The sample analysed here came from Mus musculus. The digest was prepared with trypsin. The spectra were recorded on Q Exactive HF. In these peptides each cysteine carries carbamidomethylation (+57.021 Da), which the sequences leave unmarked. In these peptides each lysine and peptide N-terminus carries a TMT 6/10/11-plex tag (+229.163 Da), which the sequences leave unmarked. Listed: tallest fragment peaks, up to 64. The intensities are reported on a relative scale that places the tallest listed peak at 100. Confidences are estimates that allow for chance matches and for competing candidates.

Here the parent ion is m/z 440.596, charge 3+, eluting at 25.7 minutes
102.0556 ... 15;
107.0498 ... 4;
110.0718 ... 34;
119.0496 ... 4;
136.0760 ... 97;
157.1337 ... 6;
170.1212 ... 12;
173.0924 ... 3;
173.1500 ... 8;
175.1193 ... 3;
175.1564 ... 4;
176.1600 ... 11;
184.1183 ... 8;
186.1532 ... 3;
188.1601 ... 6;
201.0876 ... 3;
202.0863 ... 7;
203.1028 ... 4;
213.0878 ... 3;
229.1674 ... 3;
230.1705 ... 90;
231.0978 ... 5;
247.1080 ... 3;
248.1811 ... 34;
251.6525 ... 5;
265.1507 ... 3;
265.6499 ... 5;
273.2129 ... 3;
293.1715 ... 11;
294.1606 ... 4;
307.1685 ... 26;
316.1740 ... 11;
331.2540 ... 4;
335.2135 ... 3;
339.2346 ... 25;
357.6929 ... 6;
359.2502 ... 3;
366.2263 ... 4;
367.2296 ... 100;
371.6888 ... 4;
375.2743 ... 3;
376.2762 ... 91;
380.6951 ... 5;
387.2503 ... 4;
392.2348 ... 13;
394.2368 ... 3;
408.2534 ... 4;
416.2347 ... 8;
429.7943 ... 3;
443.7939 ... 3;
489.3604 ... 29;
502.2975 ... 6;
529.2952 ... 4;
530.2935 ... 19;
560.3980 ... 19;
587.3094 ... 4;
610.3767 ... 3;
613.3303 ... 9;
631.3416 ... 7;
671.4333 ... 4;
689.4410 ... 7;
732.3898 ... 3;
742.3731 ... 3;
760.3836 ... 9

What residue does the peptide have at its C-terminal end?
Lysine (K)

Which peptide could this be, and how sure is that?
HYTEAIK [confident]

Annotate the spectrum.
102.0556: imm E, 110.0718: imm H, 136.0760: imm Y, 173.0924: internal EA-CO, 184.1183: b1++, 201.0876: internal EA, 203.1028: internal TE-CO, 213.0878: internal TE-H2O, 230.1705: cleaved tag, 231.0978: internal TE, 265.6499: b2++, 307.1685: b3-H2O++, 316.1740: b3++, 339.2346: a1, 359.2502: y1-NH3, 367.2296: b1, 371.6888: b4-H2O++, 376.2762: y1, 380.6951: b4++, 489.3604: y2, 502.2975: a2, 530.2935: b2, 560.3980: y3, 613.3303: b3-H2O, 631.3416: b3, 671.4333: y4-H2O, 689.4410: y4, 732.3898: a4, 742.3731: b4-H2O, 760.3836: b4

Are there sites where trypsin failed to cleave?
No site was missed.

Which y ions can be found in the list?
y1, y2, y3 and y4.

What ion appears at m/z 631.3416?
The peak at m/z 631.3416 is assigned to b3, which represents the first 3 residues (HYT), charge 1+.

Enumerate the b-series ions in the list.
b1, b2, b3 and b4.